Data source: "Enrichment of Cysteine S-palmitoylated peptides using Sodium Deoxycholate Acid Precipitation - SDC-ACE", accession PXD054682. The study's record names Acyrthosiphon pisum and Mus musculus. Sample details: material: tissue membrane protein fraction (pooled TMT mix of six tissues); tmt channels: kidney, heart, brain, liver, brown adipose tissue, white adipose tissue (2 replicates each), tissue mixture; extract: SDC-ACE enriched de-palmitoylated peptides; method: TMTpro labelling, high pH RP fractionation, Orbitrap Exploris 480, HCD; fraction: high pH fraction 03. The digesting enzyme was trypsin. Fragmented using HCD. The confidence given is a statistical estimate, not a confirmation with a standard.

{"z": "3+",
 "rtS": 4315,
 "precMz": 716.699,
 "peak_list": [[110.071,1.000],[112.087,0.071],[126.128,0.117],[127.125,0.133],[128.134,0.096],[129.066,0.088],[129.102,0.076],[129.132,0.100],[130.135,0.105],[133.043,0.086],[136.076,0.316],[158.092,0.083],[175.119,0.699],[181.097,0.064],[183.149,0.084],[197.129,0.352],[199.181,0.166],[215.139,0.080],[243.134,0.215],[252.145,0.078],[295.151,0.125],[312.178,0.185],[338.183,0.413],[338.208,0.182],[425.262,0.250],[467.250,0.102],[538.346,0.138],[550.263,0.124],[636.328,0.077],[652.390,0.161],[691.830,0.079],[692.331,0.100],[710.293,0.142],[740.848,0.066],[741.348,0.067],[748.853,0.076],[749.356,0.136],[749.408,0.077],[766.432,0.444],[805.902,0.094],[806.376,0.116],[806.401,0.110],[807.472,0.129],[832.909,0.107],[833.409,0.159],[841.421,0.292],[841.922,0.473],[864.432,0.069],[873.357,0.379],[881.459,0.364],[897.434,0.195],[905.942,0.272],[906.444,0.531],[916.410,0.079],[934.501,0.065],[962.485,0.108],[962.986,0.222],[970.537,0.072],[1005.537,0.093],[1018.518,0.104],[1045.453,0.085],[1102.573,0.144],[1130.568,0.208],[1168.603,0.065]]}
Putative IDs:
  [Gln->pyro-Glu]-QILEALRYC[Carbamidomethyl]HDNNIIHR, probability 0.99
Formula: C93H146N30O27S; Monoisotopic mass: 2147.0694 Da; Explained intensity: 76%; Backbone bonds with an ion: 15 of 16
Peak assignments:
110.071 → immonium H
112.087 → immonium R-NH3
133.043 → immonium C(cam)
136.076 → immonium Y
158.092 → y1-NH3
175.119 → y1
197.129 → a2
215.139 → internal LE-CO
243.134 → internal LE
295.151 → y2-NH3
312.178 → y2
338.208 → b3
425.262 → y3
467.250 → b4
538.346 → y4
652.390 → y5
691.830 → b11²⁺
692.331 → b11²⁺ iso1
740.848 → y11-NH3²⁺
741.348 → y11-NH3²⁺ iso1
748.853 → b12²⁺
749.356 → y11²⁺
749.408 → y6-NH3
766.432 → y6
805.902 → y12²⁺
806.401 → y12²⁺ iso1
807.472 → b7
832.909 → y13-NH3²⁺
833.409 → y13-NH3²⁺ iso1
841.421 → y13²⁺
841.922 → y13²⁺ iso1
864.432 → y7-NH3
881.459 → y7
897.434 → y14-NH3²⁺
905.942 → y14²⁺
906.444 → y14²⁺ iso1
962.485 → y15²⁺
962.986 → y15²⁺ iso1
970.537 → b8
1018.518 → y8
1102.573 → a9
1130.568 → b9